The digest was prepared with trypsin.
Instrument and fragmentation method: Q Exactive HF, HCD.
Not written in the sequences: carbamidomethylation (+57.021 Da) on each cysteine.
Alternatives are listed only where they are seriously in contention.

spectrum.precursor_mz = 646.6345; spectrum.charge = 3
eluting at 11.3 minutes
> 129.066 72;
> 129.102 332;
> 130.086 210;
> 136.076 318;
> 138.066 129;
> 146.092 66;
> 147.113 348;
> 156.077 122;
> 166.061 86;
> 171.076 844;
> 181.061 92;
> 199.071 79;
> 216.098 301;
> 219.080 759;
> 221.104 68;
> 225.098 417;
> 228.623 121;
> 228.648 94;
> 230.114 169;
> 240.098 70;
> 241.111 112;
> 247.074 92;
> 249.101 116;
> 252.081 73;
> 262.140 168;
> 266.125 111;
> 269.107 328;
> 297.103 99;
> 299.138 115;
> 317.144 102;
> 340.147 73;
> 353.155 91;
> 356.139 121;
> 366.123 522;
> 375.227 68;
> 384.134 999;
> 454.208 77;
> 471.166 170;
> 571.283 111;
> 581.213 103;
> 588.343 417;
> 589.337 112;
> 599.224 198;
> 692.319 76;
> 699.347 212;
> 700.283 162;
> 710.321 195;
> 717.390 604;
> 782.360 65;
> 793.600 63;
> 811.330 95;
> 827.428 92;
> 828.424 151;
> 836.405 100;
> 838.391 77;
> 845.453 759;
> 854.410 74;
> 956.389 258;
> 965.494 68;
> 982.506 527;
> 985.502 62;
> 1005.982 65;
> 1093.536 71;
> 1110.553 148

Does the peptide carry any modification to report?
No, there is none to report.

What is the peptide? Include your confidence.
1. DMHSQTQQHQEGRLDK: 99%

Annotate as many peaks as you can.
129.102 (y1-H2O); 130.086 (y1-NH3); 147.113 (y1); 216.098 (internal-SQ); 219.080 (a2); 225.098 (internal-HS); 230.114 (internal-QT); 241.111 (internal-MH-CO); 247.074 (b2); 262.140 (y2); 266.125 (internal-QH); 269.107 (internal-MH); 317.144 (internal-SQT); 353.155 (internal-HSQ); 356.139 (a3); 366.123 (b3-H2O); 375.227 (y3); 384.134 (b3); 471.166 (b4); 581.213 (b5-H2O); 588.343 (y5); 599.224 (b5); 717.390 (y6); 827.428 (y7-H2O); 828.424 (y7-NH3); 845.453 (y7); 956.389 (b8); 982.506 (y8); 1093.536 (y9-NH3); 1110.553 (y9)